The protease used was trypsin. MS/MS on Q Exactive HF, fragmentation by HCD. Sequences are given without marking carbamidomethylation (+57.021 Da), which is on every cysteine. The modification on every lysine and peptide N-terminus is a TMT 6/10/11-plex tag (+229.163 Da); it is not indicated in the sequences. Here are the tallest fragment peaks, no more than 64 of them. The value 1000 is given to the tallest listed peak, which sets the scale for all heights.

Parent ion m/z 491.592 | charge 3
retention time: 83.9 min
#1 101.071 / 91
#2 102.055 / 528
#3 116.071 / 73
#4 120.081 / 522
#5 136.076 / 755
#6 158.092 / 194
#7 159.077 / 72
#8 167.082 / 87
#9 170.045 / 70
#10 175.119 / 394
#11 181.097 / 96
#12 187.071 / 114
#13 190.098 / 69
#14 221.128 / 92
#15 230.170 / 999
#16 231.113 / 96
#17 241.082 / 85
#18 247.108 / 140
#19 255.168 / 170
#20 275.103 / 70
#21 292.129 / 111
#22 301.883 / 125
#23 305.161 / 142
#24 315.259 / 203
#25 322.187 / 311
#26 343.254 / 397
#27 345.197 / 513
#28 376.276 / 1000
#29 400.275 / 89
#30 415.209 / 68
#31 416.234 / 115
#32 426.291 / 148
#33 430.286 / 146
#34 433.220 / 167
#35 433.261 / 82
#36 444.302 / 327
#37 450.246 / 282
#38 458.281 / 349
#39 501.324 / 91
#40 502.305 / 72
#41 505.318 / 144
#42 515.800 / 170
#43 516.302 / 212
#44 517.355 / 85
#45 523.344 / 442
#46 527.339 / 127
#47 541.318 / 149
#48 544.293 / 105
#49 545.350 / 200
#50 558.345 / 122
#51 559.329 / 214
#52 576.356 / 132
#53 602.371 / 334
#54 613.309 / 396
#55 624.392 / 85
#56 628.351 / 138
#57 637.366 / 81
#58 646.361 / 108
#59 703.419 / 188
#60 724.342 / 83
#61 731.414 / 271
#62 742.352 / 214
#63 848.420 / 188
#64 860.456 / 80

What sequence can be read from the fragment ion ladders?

The precursor's neutral mass is 1471.754 Da, given m/z 491.592 and charge 3+.

y-ion series, C-terminus onward, starting at 19.018 (water plus a proton):
y1 175.119: +156.101 = R
y2 322.187: +147.068 = F
y3 450.246: +128.059 = Q
y4 613.309: +163.063 = Y
y5 742.352: +129.043 = E
From: last y ion; to: whole peptide (MH+); difference: 730.41 = a gap (residues unknown)

b ladder from the N-terminus, baseline proton = 1.007:
b1 343.254: +342.247 = L/I with the terminal +229.16
b2 444.302: +101.048 = T
b3 545.350: +101.048 = T
b4 602.371: +57.021 = G
b5 731.414: +129.043 = E
b6 860.456: +129.042 = E

This spectrum was matched to LTTGEEYQFR, which has a computed mass of 1471.751 Da. Caveat: nothing in these steps tells L from I.

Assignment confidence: 0.99
Labelled peaks: {"immonium Q": 101.071, "immonium E": 102.055, "immonium F": 120.081, "immonium Y": 136.076, "y1-17": 158.092, "internal-TG": 159.077, "y1": 175.119, "internal-GE": 187.071, "cleaved tag": 230.170, "internal-YQ": 292.129, "y2-17": 305.161, "a1": 315.259, "y2": 322.187, "b1": 343.254, "b2-18": 426.291, "y3-17": 433.220, "b2": 444.302, "y3": 450.246, "a3": 517.355, "b3-18": 527.339, "b3": 545.350, "b4": 602.371, "y4": 613.309, "a5": 703.419, "y5-18": 724.342, "b5": 731.414, "y5": 742.352, "b6": 860.456}